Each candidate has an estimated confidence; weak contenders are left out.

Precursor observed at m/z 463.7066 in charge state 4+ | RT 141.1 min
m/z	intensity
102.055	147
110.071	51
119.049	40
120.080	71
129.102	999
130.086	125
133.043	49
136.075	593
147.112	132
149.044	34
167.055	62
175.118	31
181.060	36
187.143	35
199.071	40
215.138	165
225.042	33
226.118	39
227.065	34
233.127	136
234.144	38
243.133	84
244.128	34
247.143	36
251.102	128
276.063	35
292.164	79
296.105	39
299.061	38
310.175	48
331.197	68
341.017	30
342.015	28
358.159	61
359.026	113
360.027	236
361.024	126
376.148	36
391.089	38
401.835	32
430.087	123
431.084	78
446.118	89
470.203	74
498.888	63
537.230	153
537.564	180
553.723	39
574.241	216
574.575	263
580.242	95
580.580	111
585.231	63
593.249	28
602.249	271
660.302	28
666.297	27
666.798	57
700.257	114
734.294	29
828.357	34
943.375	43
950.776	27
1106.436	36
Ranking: {"LEDYKPYDKDDC[Carbamidomethyl]YK": "99%"}
Mods: carbamidomethylation on C12
Molecular formula: C82H118N18O29S
Mass error: -3.2 ppm
Protein match: Bm6724 (Bm6724, A0A0I9N5K1)
Location: 108-121
Assignments:
* 102.055 = imm. E
* 129.102 = y1-H2O
* 130.086 = y1-NH3
* 133.043 = imm. C(cam)
* 136.075 = imm. Y
* 147.112 = y1
* 215.138 = a2
* 243.133 = b2
* 292.164 = y2-H2O
* 310.175 = y2
* 358.159 = b3
* 376.148 = int PYD
* 391.089 = int DDC[Carbamidomethyl]
* 401.835 = y9+++
* 470.203 = y3
* 498.888 = y11+++
* 537.230 = y12+++
* 537.564 = y12+++ 13C
* 553.723 = y8++
* 580.242 = y13+++
* 580.580 = y13+++ 13C
* 585.231 = y4
* 593.249 = y9-H2O++
* 602.249 = y9++
* 666.297 = y10++
* 700.257 = y5
* 734.294 = int PYDKDD
* 828.357 = y6
* 943.375 = y7
* 1106.436 = y8

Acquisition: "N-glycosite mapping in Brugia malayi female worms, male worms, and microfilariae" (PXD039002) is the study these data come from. The specimen is from Brugia malayi. Recorded for this sample: material: whole worms; time: adult male; treatment: PNGase F deglycosylation in 18O water; extract: total tryptic peptides (no enrichment). Peptides were produced with trypsin as the protease. Instrument for these spectra: Q Exactive.